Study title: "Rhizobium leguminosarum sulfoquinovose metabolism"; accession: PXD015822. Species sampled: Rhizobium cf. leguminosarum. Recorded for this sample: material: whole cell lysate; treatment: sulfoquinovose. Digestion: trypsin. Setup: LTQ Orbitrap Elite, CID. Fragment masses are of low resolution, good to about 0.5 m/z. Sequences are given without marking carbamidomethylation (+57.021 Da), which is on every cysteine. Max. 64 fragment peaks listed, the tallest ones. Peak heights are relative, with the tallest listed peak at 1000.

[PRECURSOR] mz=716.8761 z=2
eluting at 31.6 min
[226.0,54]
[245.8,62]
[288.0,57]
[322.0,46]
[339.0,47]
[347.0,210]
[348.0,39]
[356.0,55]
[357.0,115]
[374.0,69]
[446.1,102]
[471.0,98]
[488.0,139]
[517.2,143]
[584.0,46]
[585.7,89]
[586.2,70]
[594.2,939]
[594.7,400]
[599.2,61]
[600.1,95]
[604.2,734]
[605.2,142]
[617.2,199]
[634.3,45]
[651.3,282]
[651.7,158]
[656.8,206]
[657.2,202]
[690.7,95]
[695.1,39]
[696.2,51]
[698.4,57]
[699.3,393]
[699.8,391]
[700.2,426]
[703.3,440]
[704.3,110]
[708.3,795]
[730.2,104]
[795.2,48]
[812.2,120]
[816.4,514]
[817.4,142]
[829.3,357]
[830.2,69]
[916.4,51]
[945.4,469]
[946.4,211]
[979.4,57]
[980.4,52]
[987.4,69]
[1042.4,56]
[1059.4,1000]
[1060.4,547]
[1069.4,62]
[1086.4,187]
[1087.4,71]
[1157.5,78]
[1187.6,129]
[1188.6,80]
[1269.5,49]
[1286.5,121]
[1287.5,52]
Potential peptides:
* MNKNELVSAVAEK, probability 0.99
Elemental formula: C60H105N17O21S
Calculated mass: 1431.7392 Da
Mass error: -1.1 ppm
Intensity explained: 69%
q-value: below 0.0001
Precursor neutral mass: 1431.738 Da
Residues whose order the peaks leave open: none
Annotation:
[226.0,54] = ?
[245.8,62] = b2
[288.0,57] = ?
[322.0,46] = ?
[339.0,47] = ?
[347.0,210] = y3
[348.0,39] = ?
[356.0,55] = b3-H2O
[357.0,115] = b3-NH3
[374.0,69] = b3
[446.1,102] = y4
[471.0,98] = b4-NH3
[488.0,139] = b4
[517.2,143] = y5
[584.0,46] = ?
[585.7,89] = ?
[586.2,70] = y6-H2O
[594.2,939] = y11^2+
[594.7,400] = ?
[599.2,61] = b5-H2O
[600.1,95] = b5-NH3
[604.2,734] = y6
[605.2,142] = y6 isotope
[617.2,199] = b5
[634.3,45] = ?
[651.3,282] = y12^2+
[651.7,158] = ?
[656.8,206] = ?
[657.2,202] = ?
[690.7,95] = ?
[695.1,39] = ?
[696.2,51] = ?
[698.4,57] = ?
[699.3,393] = ?
[699.8,391] = ?
[700.2,426] = ?
[703.3,440] = y7
[704.3,110] = y7 isotope
[708.3,795] = ?
[730.2,104] = b6
[795.2,48] = ?
[812.2,120] = b7-NH3
[816.4,514] = y8
[817.4,142] = y8 isotope
[829.3,357] = b7
[830.2,69] = b7 isotope
[916.4,51] = b8
[945.4,469] = y9
[946.4,211] = y9 isotope
[979.4,57] = ?
[980.4,52] = ?
[987.4,69] = b9
[1042.4,56] = y10-NH3
[1059.4,1000] = y10
[1060.4,547] = y10 isotope
[1069.4,62] = b10-NH3
[1086.4,187] = b10
[1087.4,71] = b10 isotope
[1157.5,78] = b11
[1187.6,129] = y11
[1188.6,80] = y11 isotope
[1269.5,49] = b12-NH3
[1286.5,121] = b12
[1287.5,52] = b12 isotope